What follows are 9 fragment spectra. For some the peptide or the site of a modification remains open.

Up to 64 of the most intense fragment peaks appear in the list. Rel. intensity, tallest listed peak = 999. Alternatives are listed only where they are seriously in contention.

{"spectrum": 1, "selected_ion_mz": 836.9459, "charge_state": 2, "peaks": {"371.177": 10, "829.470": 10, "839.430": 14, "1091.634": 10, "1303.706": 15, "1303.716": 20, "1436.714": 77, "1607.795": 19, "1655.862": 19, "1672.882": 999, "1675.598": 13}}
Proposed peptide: APNSPDVLEIEFK[hydroxyisobutyryl]K (very weak); APNSPDVLEIEFKK[hydroxyisobutyryl] (very weak)
Matched peaks (first sequence):
- 1091.63: y8+
- 1303.72: y10+
- 1672.88: precursor+

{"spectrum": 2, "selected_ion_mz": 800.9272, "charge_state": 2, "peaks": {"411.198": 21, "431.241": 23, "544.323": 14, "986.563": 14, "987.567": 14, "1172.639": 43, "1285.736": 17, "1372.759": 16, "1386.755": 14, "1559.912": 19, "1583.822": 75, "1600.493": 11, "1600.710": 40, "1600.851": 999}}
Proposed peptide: NNSLWDK[hydroxyisobutyryl]LIFHK (weak)
Matched peaks:
- 411.20: b4-H2O+
- 431.24: y3+
- 544.32: y4+
- 986.56: y7+
- 987.57: y7+ isotope
- 1172.64: y8+
- 1285.74: y9+
- 1372.76: y10+
- 1600.85: precursor+

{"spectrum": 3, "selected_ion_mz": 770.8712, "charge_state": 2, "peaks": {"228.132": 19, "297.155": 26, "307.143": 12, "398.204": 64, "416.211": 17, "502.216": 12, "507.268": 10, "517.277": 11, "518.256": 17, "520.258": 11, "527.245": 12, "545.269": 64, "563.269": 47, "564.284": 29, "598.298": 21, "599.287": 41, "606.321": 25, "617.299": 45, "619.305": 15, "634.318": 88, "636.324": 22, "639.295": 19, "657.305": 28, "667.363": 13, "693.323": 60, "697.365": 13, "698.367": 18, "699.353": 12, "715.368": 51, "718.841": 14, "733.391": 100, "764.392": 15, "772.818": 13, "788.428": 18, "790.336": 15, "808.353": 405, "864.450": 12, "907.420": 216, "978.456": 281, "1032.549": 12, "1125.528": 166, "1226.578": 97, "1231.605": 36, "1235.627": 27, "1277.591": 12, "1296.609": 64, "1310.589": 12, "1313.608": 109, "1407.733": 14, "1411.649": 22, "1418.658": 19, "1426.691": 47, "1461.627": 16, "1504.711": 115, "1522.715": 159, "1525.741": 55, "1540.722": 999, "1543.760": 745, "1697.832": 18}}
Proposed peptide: NLSTFAVDGK[hydroxyisobutyryl]DC[Carbamidomethyl]K (strong)
Precursor mass error: +2.6 ppm; Cleavages seen: 9 of 12; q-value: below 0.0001
Matched peaks:
- 228.13: b2+
- 297.16: b3-H2O+
- 307.14: y2+
- 398.20: b4-H2O+
- 416.21: b4+
- 502.22: int DGK[hydroxyisobutyryl]D
- 545.27: b5-H2O+
- 563.27: y9++
- 606.32: a6+
- 617.30: b6-NH3+
- 634.32: b6+
- 657.31: y11++
- 693.32: y5+
- 715.37: b7-H2O+
- 733.39: b7+
- 790.34: y6-H2O+
- 808.35: y6+
- 907.42: y7+
- 978.46: y8+
- 1125.53: y9+
- 1226.58: y10+
- 1313.61: y11+
- 1426.69: y12+

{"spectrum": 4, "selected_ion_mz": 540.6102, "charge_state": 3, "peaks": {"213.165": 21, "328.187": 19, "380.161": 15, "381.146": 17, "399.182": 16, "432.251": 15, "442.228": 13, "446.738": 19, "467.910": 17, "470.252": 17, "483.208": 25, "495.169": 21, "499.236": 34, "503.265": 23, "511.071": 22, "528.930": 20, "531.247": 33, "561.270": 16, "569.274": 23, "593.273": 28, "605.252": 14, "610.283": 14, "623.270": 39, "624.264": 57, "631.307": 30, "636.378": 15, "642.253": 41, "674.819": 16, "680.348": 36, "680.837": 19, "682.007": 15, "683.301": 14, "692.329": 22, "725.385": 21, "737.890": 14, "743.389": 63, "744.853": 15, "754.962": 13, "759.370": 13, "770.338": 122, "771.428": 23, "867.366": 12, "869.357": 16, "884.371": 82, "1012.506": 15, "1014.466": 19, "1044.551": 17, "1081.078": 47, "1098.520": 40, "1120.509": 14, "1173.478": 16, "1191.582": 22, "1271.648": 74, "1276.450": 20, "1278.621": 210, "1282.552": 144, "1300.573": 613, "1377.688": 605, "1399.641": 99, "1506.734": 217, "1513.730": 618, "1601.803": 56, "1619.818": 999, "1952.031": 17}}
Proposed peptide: IEVSM[Oxidation]SSVKC[Carbamidomethyl]LHK[hydroxyisobutyryl] (moderate); IEVSM[Oxidation]SSVK[hydroxyisobutyryl]C[Carbamidomethyl]LHK (very weak)
Matched peaks (first sequence):
- 470.25: y7-H2O++
- 569.27: b10++
- 631.31: y10-NH3++
- 680.35: y11-H2O++
- 680.84: y11-NH3++
- 744.85: y12-H2O++
- 771.43: y5+
- 1044.55: y8+
- 1120.51: b10-NH3+
- 1191.58: y9+
- 1278.62: y10+
- 1377.69: y11+
- 1506.73: y12+
- 1619.82: precursor+

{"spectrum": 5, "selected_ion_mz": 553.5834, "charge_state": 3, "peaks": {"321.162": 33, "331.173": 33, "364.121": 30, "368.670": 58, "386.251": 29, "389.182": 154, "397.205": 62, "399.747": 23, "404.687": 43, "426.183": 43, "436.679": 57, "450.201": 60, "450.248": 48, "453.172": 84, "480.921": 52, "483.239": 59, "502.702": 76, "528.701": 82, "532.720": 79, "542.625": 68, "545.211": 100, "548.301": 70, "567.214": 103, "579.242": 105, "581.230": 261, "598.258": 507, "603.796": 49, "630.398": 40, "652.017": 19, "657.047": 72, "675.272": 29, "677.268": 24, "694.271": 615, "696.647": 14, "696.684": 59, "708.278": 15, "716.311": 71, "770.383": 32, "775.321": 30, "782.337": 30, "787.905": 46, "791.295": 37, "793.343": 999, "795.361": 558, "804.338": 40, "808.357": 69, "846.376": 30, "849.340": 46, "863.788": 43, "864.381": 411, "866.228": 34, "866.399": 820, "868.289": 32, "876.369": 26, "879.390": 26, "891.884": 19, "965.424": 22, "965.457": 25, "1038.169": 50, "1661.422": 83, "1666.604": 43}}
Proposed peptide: unidentified

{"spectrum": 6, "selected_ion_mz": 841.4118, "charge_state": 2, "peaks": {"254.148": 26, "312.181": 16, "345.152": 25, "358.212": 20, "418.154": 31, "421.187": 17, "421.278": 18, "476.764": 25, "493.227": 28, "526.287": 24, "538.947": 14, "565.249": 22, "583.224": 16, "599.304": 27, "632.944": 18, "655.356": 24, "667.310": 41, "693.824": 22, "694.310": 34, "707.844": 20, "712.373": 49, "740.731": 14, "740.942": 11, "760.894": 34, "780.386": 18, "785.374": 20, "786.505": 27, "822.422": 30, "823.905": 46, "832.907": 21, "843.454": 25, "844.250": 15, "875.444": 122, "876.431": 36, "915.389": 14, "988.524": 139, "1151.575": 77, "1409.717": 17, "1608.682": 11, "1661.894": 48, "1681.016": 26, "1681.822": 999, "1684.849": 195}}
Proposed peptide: LC[Carbamidomethyl]AWYLYGEK[hydroxyisobutyryl]HR (strong)
Precursor mass error: +0.5 ppm; Cleavages seen: 6 of 11; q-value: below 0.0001
Matched peaks:
- 312.18: y2+
- 655.36: y4+
- 694.31: b5+
- 712.37: y5+
- 832.91: precursor-NH3++
- 875.44: y6+
- 988.52: y7+
- 1151.58: y8+
- 1681.82: precursor+

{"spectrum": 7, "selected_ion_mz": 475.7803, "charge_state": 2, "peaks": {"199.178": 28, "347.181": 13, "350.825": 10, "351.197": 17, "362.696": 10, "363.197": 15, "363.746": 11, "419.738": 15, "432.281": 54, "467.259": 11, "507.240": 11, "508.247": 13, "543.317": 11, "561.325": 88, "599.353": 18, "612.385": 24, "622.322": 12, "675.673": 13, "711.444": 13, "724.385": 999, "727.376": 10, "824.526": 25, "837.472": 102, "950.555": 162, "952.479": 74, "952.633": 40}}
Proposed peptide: LIYEK[hydroxyisobutyryl]AK (moderate); LIYEKAK[hydroxyisobutyryl] (very weak)
Matched peaks (first sequence):
- 199.18: a2+
- 362.70: y5++
- 432.28: y3+
- 507.24: int YEK[hydroxyisobutyryl]
- 543.32: y4-H2O+
- 561.33: y4+
- 724.39: y5+
- 837.47: y6+
- 950.56: precursor+

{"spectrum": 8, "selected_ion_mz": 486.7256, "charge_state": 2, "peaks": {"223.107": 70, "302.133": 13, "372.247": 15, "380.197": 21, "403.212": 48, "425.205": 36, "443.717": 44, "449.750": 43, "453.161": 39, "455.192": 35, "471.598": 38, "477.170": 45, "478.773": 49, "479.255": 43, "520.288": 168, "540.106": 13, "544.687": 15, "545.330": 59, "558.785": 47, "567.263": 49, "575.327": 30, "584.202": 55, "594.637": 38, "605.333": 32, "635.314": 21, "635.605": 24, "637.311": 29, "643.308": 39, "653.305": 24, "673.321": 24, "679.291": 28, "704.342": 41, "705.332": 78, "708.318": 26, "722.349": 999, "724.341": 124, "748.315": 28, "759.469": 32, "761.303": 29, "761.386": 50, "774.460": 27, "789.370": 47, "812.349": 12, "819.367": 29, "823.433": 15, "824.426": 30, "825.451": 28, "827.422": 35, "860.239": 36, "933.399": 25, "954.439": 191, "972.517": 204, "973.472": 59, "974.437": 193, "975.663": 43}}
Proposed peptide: SYSDMK[hydroxyisobutyryl]R (strong)
Precursor mass error: -1.6 ppm; Cleavages seen: 4 of 6; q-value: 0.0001
Matched peaks:
- 223.11: a2+
- 453.16: b4+
- 520.29: y3+
- 584.20: b5+
- 635.31: y4+
- 704.34: y5-H2O+
- 722.35: y5+

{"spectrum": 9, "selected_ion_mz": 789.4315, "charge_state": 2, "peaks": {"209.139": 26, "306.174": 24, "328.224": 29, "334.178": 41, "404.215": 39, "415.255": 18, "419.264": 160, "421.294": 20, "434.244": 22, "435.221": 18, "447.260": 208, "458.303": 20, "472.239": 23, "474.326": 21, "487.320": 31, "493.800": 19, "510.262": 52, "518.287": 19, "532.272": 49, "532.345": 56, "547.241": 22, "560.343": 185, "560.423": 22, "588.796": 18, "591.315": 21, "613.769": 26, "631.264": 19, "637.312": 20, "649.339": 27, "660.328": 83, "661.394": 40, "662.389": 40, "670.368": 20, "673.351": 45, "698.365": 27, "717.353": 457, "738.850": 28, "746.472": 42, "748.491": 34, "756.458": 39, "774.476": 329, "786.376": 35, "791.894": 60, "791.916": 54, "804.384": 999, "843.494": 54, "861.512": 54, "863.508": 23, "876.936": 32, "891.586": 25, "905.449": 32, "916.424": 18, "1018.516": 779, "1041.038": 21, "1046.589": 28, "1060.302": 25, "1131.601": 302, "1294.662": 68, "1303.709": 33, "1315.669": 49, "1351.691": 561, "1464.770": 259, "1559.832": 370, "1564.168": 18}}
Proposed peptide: ILGYIK[hydroxyisobutyryl]SGQQEGAK (strong)
Precursor mass error: +1.5 ppm; Cleavages seen: 10 of 13; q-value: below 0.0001
Matched peaks:
- 328.22: int IK[hydroxyisobutyryl]
- 334.18: int LGY
- 404.22: y4+
- 415.26: int IK[hydroxyisobutyryl]S
- 419.26: a4+
- 447.26: b4+
- 532.27: y5+
- 532.35: a5+
- 560.34: b5+
- 660.33: y6+
- 717.35: y7+
- 756.46: b6-H2O+
- 774.48: b6+
- 786.38: y8-H2O+
- 804.38: y8+
- 843.49: b7-H2O+
- 861.51: b7+
- 1018.52: y9+
- 1046.59: b9+
- 1131.60: y10+
- 1294.66: y11+
- 1351.69: y12+
- 1464.77: y13+

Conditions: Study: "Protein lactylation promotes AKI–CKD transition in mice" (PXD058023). Sample: Mus musculus. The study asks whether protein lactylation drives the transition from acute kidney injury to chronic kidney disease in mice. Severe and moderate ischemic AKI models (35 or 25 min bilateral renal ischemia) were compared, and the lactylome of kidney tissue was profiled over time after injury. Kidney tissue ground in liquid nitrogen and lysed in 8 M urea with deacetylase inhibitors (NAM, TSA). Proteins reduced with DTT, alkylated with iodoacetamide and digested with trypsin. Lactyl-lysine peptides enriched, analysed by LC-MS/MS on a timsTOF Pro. The protease used was trypsin. What were the spectra measured on? timsTOF Pro. Note that fragments of known charge are reported as if singly charged.